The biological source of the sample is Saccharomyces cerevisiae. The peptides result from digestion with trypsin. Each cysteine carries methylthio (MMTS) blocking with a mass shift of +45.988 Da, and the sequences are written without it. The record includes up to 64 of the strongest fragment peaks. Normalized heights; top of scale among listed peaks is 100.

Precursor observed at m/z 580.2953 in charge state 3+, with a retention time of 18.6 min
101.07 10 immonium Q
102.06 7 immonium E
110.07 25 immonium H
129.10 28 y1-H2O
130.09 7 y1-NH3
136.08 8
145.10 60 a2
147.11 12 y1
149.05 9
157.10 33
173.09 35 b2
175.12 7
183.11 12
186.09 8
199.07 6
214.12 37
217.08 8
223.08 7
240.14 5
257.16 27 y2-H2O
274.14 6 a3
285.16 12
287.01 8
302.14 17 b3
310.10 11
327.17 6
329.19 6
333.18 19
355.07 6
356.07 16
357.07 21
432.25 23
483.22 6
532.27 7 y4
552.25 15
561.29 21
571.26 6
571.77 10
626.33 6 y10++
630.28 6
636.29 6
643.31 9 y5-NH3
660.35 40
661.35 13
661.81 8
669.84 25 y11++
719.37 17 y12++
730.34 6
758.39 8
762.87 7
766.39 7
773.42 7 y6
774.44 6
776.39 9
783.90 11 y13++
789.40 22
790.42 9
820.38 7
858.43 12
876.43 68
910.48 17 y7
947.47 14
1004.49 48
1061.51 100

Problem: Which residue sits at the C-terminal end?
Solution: K, lysine.

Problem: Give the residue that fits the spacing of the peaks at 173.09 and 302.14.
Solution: The residue mass of glutamate (E) is 129.04, which matches the gap of 129.05.

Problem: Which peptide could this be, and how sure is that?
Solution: TAEVSNNLHLQQEQK (0.99)

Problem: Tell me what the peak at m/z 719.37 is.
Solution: It is y12++ at m/z 719.37: the last 12 residues (VSNNLHLQQEQK), charge 2+.

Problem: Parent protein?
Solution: IMPACT family member YDL177C (YDL177C, Q12257), residues 65 to 79.